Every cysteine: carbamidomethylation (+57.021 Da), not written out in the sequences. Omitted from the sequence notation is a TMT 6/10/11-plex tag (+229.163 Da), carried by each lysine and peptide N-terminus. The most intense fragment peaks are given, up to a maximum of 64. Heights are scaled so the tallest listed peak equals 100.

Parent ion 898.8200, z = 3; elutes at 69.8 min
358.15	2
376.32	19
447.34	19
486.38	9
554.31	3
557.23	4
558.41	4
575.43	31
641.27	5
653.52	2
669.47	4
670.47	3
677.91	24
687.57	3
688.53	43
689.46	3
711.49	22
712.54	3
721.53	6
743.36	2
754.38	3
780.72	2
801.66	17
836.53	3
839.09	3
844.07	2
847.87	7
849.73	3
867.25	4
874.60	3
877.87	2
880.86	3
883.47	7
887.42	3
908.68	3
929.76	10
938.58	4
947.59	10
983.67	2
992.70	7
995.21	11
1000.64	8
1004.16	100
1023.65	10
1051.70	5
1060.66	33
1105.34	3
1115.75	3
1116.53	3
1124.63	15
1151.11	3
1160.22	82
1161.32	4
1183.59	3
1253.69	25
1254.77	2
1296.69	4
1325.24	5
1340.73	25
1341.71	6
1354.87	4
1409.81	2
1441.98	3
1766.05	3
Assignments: y1+ +K 376.32, y2+ +A 447.34, y3+ +Q 575.43, y4+ +I 688.53, y5+ +I 801.66, y6+ +Q 929.76, y7+ +A 1000.64, y10+ +PQE 1354.87, y10++ 677.91, y11+ +S 1441.98, y11++ 721.53, y13++ +TE 836.53, y16++ +PSQ 992.70, y18++ +PQ 1105.34, b2+ +QQ 486.38, b4+ +PQ 711.49, b7+ +PSQ 1023.65, b8+ +T 1124.63, b9+ +E 1253.69, b10+ +S 1340.73, b14+ 1766.05, b14++ 883.47, b15++ +Q 947.59, b16++ +I 1004.16, b17++ +I 1060.66, b19++ +QA 1160.22, b13-H2O++ 839.09, b14-H2O++ 874.60, b15-H2O++ 938.58, b16-H2O++ 995.21, b17-H2O++ 1051.70, b18-H2O++ 1115.75, b19-H2O++ 1151.11, y4+ iso1 689.46, b9+ iso1 1254.77, b10+ iso1 1341.71
Putative peptide: QQPQPSQTESPQEAQIIQAK
Reliability: 99%
Monoisotopic mass: 2693.4390 Da | Precursor error: -0.3 ppm | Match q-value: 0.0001 | Observed mass: 2693.438 Da

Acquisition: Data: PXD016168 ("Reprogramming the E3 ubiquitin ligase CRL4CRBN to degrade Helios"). The origin of the sample is Homo sapiens. Conditions of this sample: run type: fraction series; strain: Jurkat; material: cells; health: T-cell acute lymphoblastic leukemia cell line; time: 4 hours; tmt channels: vehicle (DMSO) x3, ALV1 1 µM, ALV2 1 µM; fraction: 17. Peptides were produced with trypsin as the protease. Precursors were fragmented using CID; instrument: Orbitrap Fusion Lumos. The fragment scans are low resolution (about ±0.5 m/z).